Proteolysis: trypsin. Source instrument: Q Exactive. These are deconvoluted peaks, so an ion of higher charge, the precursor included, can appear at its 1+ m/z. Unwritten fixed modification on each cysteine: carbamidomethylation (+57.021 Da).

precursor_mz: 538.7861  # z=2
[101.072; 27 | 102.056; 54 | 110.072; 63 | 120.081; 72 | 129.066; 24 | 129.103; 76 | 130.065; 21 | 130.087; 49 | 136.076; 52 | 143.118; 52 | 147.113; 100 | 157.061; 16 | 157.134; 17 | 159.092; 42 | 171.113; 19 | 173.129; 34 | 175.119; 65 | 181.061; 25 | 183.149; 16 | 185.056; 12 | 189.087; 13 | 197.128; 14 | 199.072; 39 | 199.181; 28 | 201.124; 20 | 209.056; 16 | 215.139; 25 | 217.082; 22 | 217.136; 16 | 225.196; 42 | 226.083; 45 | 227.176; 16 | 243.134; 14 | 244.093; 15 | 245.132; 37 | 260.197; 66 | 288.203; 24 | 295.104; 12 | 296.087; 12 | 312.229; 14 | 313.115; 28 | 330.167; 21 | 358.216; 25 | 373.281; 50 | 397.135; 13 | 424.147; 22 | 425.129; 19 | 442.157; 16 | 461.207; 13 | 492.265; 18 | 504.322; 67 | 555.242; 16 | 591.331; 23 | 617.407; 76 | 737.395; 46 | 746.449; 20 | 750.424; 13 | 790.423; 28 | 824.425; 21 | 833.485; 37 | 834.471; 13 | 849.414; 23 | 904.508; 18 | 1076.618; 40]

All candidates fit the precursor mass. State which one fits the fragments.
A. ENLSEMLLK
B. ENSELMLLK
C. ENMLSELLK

Best fit: B
Matched ions (b and y): 6 for A, 8 for B and 5 for C.

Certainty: 99%
Labelled peaks:
102.056  a(1)
129.103  y(1)-H2O
130.087  y(1)-NH3
147.113  y(1)
226.083  b(2)-H2O
244.093  b(2)
260.197  y(2)
313.115  b(3)-H2O
330.167  internal SEL
358.216  internal LML
373.281  y(3)
442.157  b(4)-H2O
461.207  internal SELM
504.322  y(4)
555.242  b(5)-H2O
617.407  y(5)
746.449  y(6)
833.485  y(7)